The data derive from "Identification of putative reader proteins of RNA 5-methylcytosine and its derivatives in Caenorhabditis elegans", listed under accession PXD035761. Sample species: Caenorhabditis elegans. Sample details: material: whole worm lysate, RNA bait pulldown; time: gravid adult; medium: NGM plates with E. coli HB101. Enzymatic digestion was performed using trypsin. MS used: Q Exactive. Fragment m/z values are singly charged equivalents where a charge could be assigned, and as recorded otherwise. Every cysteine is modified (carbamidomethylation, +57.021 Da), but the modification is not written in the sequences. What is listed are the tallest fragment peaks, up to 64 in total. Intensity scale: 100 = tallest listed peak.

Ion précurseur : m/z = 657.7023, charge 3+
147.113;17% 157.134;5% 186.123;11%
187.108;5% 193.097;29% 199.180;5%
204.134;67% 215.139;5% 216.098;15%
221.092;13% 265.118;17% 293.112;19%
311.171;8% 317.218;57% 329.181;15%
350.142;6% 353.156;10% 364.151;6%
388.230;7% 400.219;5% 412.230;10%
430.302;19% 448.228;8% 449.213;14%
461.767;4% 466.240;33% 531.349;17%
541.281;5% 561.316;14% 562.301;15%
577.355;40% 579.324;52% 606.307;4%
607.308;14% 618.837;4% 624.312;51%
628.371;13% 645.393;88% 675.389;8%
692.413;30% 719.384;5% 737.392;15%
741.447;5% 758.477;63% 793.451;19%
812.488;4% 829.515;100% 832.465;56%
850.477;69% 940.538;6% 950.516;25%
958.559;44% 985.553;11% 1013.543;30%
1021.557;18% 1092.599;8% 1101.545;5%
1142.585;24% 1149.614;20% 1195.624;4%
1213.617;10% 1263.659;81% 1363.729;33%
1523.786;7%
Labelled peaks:
147.113 → y1 +K
204.134 → y2 +G
317.218 → y3 +L
430.302 → y4 +L
531.349 → y5 +T
645.393 → y6 +N
758.477 → y7 +L
829.515 → y8 +A
958.559 → y9 +E
561.316 → y10 2+ +Y
216.098 → b2 +QS
353.156 → b3 +H
466.240 → b4 +L
579.324 → b5 +I
692.413 → b6 +L
793.451 → b7 +T
850.477 → b8 +G
1013.543 → b9 +Y
1142.585 → b10 +E
1213.617 → b11 +A
607.308 → b11 2+
186.123 → y2-H2O
187.108 → y2-NH3
628.371 → y6-NH3
741.447 → y7-NH3
812.488 → y8-NH3
940.538 → y9-H2O
448.228 → b4-H2O
449.213 → b4-NH3
562.301 → b5-NH3
388.230 → b7-H2O 2+
832.465 → b8-H2O
1523.786 → b14-H2O
985.553 → a9
193.097 → GY-CO internal
215.139 → LT internal
221.092 → GY internal
265.118 → YE-CO internal
293.112 → YE internal
311.171 → LNT-H2O internal
329.181 → LNT internal
364.151 → YEA internal
400.219 → ALNT internal
Match: QSHLILTGYEALNTLLGK (secure, 99%)
PTMs: none
Share of listed intensity explained: 75%
Bonds covered: 16 of 17
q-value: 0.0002
Order taken from the database: Q1-S2